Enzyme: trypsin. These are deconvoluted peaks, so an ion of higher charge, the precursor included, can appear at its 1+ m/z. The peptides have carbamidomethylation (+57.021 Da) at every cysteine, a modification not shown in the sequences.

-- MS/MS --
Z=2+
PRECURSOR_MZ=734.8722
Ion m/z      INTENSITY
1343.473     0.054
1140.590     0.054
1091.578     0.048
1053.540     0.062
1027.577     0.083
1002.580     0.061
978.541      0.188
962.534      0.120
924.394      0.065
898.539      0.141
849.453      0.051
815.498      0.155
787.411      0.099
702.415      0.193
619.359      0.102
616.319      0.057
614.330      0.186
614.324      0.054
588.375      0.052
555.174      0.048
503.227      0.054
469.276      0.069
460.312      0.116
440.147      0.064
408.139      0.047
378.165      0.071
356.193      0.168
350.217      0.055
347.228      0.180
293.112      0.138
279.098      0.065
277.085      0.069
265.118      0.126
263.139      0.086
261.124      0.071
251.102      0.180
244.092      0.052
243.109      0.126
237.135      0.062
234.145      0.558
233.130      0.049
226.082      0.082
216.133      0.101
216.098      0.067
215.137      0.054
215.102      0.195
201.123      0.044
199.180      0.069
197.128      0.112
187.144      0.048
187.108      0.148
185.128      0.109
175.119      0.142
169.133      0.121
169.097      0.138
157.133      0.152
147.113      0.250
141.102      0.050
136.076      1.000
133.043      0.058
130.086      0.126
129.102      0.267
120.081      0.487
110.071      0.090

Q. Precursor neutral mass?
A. With 1.00728 as the proton mass, (m/z − 1.00728) × 2 = 1467.730 Da.

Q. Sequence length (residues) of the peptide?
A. Number of residues: 12.

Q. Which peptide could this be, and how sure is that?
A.
1) VDYEM[+15.9949]LNQLISK | secure

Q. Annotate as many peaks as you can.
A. 147.113 -> y1 | 234.145 -> y2 | 347.228 -> y3 | 460.312 -> y4 | 588.375 -> y5 | 702.415 -> y6 | 815.498 -> y7 | 962.534 -> y8 | 1091.578 -> y9 | 215.102 -> b2 | 378.165 -> b3 | 129.102 -> y1-H2O | 130.086 -> y1-NH3 | 216.133 -> y2-H2O | 898.539 -> y8-CH4SO | 1027.577 -> y9-CH4SO | 187.108 -> a2 | 201.123 -> int. IS | 233.130 -> int. M[+15.9949]L-CO | 243.109 -> int. NQ | 251.102 -> int. DY-CO | 261.124 -> int. M[+15.9949]L | 265.118 -> int. YE-CO | 277.085 -> int. EM[+15.9949] | 279.098 -> int. DY | 293.112 -> int. YE | 356.193 -> int. LNQ | 408.139 -> int. DYE | 440.147 -> int. YEM[+15.9949] | 469.276 -> int. LNQL | 503.227 -> int. M[+15.9949]LNQ | 555.174 -> int. DYEM[+15.9949] | 136.076 -> Y immonium

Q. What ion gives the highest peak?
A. The ion Y immonium gives the peak at m/z 136.076; it corresponds to the immonium ion of tyrosine.

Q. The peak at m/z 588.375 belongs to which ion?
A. The ion observed at m/z 588.375 is y5. It represents the last 5 residues (QLISK), charge 1+.

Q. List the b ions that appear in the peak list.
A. b2 and b3.